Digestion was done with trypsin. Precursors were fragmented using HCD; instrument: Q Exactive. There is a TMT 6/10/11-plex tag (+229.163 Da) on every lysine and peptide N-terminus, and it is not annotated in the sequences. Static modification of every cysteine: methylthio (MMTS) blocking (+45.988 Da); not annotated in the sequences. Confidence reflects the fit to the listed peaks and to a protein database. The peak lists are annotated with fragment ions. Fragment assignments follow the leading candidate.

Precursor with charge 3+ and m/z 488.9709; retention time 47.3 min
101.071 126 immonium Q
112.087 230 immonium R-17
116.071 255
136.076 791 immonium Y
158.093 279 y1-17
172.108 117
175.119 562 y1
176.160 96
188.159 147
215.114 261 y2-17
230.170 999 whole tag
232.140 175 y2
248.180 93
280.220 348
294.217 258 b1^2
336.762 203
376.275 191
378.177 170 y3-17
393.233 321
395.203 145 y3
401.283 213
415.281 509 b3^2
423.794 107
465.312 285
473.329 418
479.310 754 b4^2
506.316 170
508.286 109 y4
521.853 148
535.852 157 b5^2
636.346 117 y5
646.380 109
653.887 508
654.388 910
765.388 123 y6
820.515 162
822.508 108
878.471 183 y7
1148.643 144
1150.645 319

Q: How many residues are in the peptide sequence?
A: Length: 8 residues.

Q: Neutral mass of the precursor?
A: Computed: 1463.891 Da. Method: (m/z − 1.00728) × 3.

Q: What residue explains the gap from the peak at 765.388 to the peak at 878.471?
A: The two peaks differ by 113.083; this matches leucine or isoleucine (L/I), residue mass 113.084.

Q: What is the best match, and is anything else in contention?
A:
- KLEQLYGR: almost certain

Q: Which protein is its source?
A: DCN1-like protein (DCUN1D2, A0A5F9DLE6), residues 92 to 99.

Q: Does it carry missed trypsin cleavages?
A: Yes, 1: after K1.

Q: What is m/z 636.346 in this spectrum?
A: The peak at m/z 636.346 is y5: the last 5 residues (QLYGR), charge 1+.

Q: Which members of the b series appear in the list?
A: b1, b3, b4 and b5.